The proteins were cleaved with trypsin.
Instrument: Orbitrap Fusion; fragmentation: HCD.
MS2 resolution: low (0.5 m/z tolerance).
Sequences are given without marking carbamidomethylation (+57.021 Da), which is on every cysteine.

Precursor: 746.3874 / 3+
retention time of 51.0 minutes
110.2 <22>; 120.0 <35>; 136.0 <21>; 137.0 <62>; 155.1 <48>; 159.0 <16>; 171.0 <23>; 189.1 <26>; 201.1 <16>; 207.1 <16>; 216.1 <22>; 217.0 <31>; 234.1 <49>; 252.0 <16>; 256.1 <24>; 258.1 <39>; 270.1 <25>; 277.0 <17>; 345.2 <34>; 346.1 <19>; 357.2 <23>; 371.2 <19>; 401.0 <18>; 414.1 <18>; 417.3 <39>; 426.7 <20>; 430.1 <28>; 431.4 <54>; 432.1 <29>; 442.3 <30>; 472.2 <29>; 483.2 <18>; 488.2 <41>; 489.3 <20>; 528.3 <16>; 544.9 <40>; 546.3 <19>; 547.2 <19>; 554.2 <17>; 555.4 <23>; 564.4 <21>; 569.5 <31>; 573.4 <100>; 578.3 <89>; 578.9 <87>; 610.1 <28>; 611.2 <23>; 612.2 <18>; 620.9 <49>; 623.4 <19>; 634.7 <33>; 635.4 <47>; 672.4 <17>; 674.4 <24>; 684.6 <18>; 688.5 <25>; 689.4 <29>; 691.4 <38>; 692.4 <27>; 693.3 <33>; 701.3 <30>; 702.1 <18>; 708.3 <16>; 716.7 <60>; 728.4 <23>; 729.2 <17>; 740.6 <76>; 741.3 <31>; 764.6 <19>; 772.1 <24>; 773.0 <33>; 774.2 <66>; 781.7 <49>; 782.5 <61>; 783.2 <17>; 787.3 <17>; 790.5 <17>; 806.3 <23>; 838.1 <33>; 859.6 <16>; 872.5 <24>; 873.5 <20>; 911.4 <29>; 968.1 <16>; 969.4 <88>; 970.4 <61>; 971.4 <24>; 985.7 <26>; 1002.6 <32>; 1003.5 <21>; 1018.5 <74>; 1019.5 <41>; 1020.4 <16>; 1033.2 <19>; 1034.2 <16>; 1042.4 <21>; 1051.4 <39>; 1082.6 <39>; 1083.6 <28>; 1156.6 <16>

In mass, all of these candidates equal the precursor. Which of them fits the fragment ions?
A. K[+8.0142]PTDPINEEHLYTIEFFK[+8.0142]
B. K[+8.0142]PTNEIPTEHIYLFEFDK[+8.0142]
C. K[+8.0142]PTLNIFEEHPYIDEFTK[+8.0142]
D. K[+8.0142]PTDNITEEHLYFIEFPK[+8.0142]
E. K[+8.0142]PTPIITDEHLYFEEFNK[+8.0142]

B; K[+8.0142]PTNEIPTEHIYLFEFDK[+8.0142]. Totals of matched b and y ions: 11 for A, 24 for B, 11 for C, 8 for D and 13 for E.

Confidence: secure, 99%
Marked peaks: 120.0: imm. F; 136.0: imm. Y; 155.1: y1; 216.1: b2-H2O; 234.1: b2; 270.1: y2; 417.3: y3; 432.1: b4-NH3; 546.3: y4; 578.3: b5 or b10^2; 634.7: b11^2; 691.4: b6; 693.3: y5; 740.6: p-H2O^3; 773.0: b13^2; 774.2: y12^2; 806.3: y6; 872.5: b8-NH3; 911.4: b15^2; 969.4: y7; 970.4: y7 isotope; 1002.6: y16^2; 1018.5: b9; 1019.5: b9 isotope; 1051.4: y17^2; 1082.6: y8; 1083.6: y8 isotope